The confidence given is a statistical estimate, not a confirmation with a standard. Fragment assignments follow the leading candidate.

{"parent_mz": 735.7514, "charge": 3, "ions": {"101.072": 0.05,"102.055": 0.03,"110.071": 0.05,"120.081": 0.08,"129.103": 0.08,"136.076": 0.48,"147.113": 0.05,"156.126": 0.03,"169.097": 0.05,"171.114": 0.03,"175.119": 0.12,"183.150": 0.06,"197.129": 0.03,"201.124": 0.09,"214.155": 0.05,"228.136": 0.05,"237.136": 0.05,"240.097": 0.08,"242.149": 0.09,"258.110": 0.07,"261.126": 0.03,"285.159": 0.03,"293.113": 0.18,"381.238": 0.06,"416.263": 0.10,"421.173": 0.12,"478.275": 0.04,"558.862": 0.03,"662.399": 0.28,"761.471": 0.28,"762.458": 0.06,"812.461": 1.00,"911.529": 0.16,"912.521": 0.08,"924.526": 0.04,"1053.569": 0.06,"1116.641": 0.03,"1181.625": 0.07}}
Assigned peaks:
y1 +R 175.119
y3 +QL 416.263
y7 812.461
y8 +V 911.529
b2 +HV 237.136
b5 +AAV 478.275
b7 +LA 662.399
b8 +V 761.471
b8^2+ 381.238
b9 +Y 924.526
b10 +E 1053.569
b11 +Q 1181.625
int(PA) 169.097
int(VA) 171.114
int(VP) 197.129
int(QL-28) 214.155
int(EQ-18) 240.097
int(QL) 242.149
int(EQ) 258.110
int(YE) 293.113
int(YEQ) 421.173
Imm-Q 101.072
Imm-E 102.055
Imm-H 110.071
Imm-Y 136.076
Top candidate: HVAAVLAVYEQLVPALDQLR
Certainty: 99%
Alternative assignments: none found
Intensity explained: 83%
Bonds covered: 11 of 19
Species: Bacillus subtilis
Observed mass: 2204.232 Da
Cleavage: one end was not made by the enzyme
Residues whose order the peaks leave open: H1-V2, A3-V5, L6-A7, P14-D17, Q18-L19

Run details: In terms of species, the sample is from Bacillus subtilis subsp. subtilis str. 168. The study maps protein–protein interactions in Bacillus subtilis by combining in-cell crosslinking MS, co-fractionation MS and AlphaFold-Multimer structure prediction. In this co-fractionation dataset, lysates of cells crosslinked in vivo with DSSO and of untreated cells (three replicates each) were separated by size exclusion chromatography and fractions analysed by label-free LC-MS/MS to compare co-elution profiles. Recorded for this sample: strain: 168. The enzyme used for digestion was trypsin. Run on Q Exactive.